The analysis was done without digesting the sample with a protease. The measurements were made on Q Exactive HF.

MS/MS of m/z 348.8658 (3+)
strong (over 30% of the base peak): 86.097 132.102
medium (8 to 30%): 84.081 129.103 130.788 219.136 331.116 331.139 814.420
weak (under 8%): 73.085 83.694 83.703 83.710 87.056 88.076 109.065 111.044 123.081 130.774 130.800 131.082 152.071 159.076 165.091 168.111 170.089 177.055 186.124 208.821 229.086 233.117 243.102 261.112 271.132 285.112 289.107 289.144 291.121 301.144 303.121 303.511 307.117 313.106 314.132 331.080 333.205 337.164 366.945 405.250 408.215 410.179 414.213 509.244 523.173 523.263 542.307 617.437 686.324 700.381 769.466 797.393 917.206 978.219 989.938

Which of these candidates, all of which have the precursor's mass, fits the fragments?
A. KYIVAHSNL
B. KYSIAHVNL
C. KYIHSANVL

Answer: C (KYIHSANVL). The b and y ion matches total 2 for A, 2 for B and 5 for C.

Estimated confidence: 0.99
Ions assigned:
| m/z | ion |
|---|---|
| 132.102 | y1 |
| 405.250 | b3 |
| 542.307 | b4 |
| 700.381 | b6 |
| 814.420 | b7 |
| 797.393 | b7-NH3 |
| 410.179 | internal HSAN |
| 414.213 | internal YIH |
| 84.081 | K-NH3 immonium |
| 86.097 | L/I immonium |
| 87.056 | N immonium |